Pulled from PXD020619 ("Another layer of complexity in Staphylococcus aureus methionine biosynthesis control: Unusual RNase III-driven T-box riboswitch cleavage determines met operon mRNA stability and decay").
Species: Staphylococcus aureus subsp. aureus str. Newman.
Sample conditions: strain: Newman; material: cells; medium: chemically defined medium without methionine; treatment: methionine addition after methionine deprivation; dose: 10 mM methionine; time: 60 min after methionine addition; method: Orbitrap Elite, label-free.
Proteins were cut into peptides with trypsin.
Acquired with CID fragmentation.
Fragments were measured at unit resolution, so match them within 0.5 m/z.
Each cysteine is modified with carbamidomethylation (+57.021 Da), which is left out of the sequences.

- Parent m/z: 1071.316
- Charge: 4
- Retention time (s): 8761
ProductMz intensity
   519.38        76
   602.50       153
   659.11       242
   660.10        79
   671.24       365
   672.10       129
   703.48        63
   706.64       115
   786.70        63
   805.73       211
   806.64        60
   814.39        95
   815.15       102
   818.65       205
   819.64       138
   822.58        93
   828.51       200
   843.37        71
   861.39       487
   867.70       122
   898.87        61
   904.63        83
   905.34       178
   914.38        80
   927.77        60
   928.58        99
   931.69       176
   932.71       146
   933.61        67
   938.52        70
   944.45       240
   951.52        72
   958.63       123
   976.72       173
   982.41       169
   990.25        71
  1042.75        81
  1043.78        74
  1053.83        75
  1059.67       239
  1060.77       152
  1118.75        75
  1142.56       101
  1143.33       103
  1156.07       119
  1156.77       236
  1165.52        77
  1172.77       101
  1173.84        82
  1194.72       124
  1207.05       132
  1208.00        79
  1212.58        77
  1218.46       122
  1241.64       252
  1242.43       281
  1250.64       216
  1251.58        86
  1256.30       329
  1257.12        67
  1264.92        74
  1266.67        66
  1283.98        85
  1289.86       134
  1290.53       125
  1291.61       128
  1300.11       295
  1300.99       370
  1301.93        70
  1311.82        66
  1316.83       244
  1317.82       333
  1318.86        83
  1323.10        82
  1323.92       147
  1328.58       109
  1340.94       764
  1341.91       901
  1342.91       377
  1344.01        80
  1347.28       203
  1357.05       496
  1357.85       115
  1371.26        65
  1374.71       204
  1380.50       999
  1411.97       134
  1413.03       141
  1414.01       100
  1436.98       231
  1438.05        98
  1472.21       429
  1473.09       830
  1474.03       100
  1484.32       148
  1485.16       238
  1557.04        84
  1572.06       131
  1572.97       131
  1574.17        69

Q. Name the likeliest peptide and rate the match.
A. TVQEAKDFVNALPTLPDSKEVESVICAPAIQLDALTTAVK
Confidence: 0.99

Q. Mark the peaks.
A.
519.38	y5
703.48	y7
818.65	y8
931.69	y9
1059.67	y10
1172.77	y11
1340.94	y13
671.24	y13++
1411.97	y14
706.64	y14++
1572.06	y15
843.37	y16++
1328.58	y25++
602.50	b11++
1316.83	b12
659.11	b12++
1142.56	b21++
1207.05	b22++
1300.11	b24++
1472.21	b27++
819.64	y8 iso1
1060.77	y10 iso1
1173.84	y11 iso1
1413.03	y14 iso1
1572.97	y15 iso1

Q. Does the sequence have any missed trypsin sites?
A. The missed-cleavage count is 2, with no cut after K6 and K19.

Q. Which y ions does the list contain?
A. y5, y7, y8, y9, y10, y11, y13, y14, y15, y16 and y25.

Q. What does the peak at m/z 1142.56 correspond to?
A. mz=1142.56; ion=b21++; description=the first 21 residues (TVQEAKDFVNALPTLPDSKEV), charge 2+